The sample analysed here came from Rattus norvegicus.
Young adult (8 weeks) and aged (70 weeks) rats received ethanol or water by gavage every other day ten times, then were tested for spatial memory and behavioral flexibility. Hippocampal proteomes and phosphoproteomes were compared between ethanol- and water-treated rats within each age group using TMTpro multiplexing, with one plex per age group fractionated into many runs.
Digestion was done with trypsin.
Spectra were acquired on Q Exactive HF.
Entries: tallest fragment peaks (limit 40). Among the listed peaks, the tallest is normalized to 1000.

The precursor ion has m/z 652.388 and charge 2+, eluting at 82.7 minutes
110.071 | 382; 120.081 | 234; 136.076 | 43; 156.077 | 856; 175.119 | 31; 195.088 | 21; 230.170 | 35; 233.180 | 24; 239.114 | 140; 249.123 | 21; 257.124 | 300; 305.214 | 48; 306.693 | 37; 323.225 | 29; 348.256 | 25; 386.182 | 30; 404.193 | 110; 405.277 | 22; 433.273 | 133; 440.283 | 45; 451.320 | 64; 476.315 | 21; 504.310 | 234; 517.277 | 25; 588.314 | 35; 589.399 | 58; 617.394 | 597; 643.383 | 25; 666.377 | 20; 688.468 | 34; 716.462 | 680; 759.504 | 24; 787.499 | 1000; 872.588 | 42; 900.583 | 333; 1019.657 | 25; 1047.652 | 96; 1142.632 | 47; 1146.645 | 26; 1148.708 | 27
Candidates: {"[+304.2071]-QALVAIFTH": "99%"}
Modified residues: a TMTpro tag on the N-terminus; Elemental formula: C55[13C]7H99N13[15N]2O15; Monoisotopic mass: 1302.7621 Da; Backbone bonds with an ion: 8 of 8; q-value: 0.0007; Neutral mass: 1302.761 Da; Termini: one end was not made by the enzyme
Ion assignments: y1 at 156.077 | y2 at 257.124 | y3 at 404.193 | y4 at 517.277 | y5 at 588.314 | b1 at 433.273 | b2 at 504.310 | b3 at 617.394 | b4 at 716.462 | b5 at 787.499 | b6 at 900.583 | b7 at 1047.652 | b8 at 1148.708 | y2-H2O at 239.114 | y3-H2O at 386.182 | a1 at 405.277 | a2 at 476.315 | a3 at 589.399 | a4 at 688.468 | a5 at 759.504 | a6 at 872.588 | a7 at 1019.657 | p-H2O++ at 643.383 | int(FT) at 249.123 | immonium H at 110.071 | immonium F at 120.081 | cleaved tag at 305.214